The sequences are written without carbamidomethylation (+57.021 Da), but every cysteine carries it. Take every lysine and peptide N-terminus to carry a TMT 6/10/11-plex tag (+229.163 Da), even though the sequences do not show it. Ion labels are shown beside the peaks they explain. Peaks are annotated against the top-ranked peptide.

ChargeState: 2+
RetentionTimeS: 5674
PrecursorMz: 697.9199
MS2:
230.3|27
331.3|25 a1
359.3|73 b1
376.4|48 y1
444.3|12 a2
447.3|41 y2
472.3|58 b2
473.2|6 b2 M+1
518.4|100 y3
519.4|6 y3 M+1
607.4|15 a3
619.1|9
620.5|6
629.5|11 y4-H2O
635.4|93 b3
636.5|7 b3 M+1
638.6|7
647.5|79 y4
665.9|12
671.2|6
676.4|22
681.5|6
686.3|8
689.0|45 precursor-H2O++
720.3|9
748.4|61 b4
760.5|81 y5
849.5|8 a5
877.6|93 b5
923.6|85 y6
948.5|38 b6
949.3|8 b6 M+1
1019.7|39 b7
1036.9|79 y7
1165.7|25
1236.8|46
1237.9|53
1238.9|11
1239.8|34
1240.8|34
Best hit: ELYLEAAK
Certainty: 99%
Theoretical neutral mass: 1393.8223 Da
Mass error: +2.1 ppm
Intensity explained: 78%
Backbone bonds with an ion: 7 of 7
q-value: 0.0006
From protein: CYRIA/CYRIB Rac1 binding domain-containing protein (PAPYR_10891, A0ABQ8UC67)
Location: 706-713
Organism: Paratrimastix pyriformis
Measured neutral mass: 1393.825 Da
Order not fixed by the main ion series: none

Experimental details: Biological source: Paratrimastix pyriformis. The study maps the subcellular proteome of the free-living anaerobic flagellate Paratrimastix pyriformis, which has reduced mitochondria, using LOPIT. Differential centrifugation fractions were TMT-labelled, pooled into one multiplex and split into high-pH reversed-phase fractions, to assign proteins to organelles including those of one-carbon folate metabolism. Digestion enzyme: trypsin. MS/MS on Orbitrap Fusion, fragmentation by CID. The fragment scans are low resolution (about ±0.5 m/z).